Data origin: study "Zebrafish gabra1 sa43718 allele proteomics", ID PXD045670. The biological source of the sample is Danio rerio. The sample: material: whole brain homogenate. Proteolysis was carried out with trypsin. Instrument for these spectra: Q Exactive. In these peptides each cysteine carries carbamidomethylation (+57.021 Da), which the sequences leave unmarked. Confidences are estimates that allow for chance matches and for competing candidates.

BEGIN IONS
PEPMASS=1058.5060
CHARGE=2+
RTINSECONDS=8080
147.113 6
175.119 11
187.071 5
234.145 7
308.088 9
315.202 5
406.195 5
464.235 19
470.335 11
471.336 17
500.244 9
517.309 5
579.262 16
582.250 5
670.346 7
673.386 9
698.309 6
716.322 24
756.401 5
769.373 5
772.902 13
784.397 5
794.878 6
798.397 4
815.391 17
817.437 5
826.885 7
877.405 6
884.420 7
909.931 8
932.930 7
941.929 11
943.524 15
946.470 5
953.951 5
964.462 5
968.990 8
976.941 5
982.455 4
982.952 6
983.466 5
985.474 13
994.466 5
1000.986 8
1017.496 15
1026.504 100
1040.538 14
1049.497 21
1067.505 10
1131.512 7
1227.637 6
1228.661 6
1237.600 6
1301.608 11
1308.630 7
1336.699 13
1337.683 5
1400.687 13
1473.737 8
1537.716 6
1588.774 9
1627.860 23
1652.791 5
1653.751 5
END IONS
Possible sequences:
  DRVEAVNM(+15.99)AEGIVHDTESK: secure
Modified residues: oxidation on M8
Calculated mass: 2114.9902 Da
Precursor error: +3.4 ppm
Share of listed intensity explained: 56%
Protein match: Stress-70 protein, mitochondrial (hspa9, Q5XJ12)
Taxon: Danio rerio
Observed mass: 2114.997 Da
Residues whose order the peaks leave open: R2-E4, A5-V6, M8-E10, G11-I12
Assignments:
147.113	y1+
234.145	y2+
464.235	y4+
579.262	y5+
716.322	y6+
815.391	y7+
1000.986	y18++
500.244	b4+
670.346	b6+
784.397	b7+
1131.512	b10+
1301.608	b12+
1400.687	b13+
1537.716	b14+
769.373	b14++
1652.791	b15+
826.885	b15++
877.405	b16++
941.929	b17++
698.309	y6-H2O+
968.990	y18-CH4SO++
1067.505	b10-CH4SO+
1473.737	b14-CH4SO+
1588.774	b15-CH4SO+
932.930	b17-H2O++
976.941	b18-NH3++
756.401	a7+
1026.504	p-CH4SO++
1049.497	p-H2O++